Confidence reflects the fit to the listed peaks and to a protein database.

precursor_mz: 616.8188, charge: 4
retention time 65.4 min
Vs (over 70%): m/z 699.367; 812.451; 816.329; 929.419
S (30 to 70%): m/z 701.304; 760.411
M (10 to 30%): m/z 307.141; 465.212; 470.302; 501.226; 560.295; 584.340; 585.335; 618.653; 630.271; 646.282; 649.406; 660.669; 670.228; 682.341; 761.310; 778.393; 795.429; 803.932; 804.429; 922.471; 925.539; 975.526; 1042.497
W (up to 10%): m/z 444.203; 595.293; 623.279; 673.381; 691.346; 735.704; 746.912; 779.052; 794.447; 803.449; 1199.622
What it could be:
#1 LEEIHLLERPFLNVDC[+57.0215]AHMK | 0.60
Neutral mass: 2463.246 Da
Annotation: 646.282 = y5; 761.310 = y6; 660.669 = y16^3+

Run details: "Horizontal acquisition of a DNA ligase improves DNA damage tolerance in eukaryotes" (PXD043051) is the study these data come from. Material from Adineta vaga was analysed. Sample details: material: whole animal soluble protein extract. Enzyme: trypsin. The instrument used was timsTOF Pro.